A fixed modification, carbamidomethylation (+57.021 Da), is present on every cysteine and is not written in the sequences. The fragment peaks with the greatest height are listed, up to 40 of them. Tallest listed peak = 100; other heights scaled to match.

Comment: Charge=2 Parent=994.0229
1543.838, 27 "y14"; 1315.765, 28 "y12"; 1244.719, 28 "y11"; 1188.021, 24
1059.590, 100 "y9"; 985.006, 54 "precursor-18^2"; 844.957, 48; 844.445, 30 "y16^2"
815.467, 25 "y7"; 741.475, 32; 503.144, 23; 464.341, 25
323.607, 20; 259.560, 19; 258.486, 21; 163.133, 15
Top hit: EAVSGPMAGKPFRPQSLSK (prob. 90%)
Molecular formula: C87H143N25O26S
Theoretical neutral mass: 1986.0357 Da
Error: -2.2 ppm
Explained intensity: 56%
Protein match: Uncharacterized protein FLJ45252 (Q6ZSR9)
Location: 270-288
Residues whose order the peaks leave open: E1-V3, S4-G5, P6-M7, G9-K10, P11-F12, R13-K19

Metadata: The biological material was derived from Homo sapiens. Experimental condition: material: retinal pigment epithelium, organelle-enriched fraction; clinical group: early AMD (Minnesota Grading System stage 2). Peptides were generated by digestion with trypsin. These spectra were measured on Orbitrap Fusion Lumos.